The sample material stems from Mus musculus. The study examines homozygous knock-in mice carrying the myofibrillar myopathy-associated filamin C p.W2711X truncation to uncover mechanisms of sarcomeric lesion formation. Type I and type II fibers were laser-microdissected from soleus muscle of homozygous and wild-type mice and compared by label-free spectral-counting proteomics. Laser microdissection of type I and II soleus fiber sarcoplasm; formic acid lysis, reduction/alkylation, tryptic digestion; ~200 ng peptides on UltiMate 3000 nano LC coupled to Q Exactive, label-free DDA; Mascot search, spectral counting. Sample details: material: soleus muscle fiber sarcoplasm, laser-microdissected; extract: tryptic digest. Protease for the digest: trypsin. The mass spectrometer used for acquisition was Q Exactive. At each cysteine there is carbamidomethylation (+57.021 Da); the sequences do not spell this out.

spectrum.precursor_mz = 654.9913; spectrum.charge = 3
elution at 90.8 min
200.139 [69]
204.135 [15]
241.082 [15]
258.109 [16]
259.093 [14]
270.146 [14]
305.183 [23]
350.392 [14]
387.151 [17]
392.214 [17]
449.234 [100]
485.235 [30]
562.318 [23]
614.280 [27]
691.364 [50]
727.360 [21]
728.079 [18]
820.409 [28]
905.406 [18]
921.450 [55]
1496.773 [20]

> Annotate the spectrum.
y2 +GK 204.135
y3 +T 305.183
y4 +S 392.214
y5 +G 449.234
y6 +L 562.318
y7 +Q[+0.9840] 691.364
y8 +E 820.409
y9 +T 921.450
b4 485.235
b5 +E 614.280
b6 +I 727.360
a2 200.139
int(EE-H2O) 241.082
int(QE) 258.109
int(EE) 259.093
int(QEE) 387.151

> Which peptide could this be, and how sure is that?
{"NLQEEISDLTEQ[+0.9840]LGSTGK": 0.99}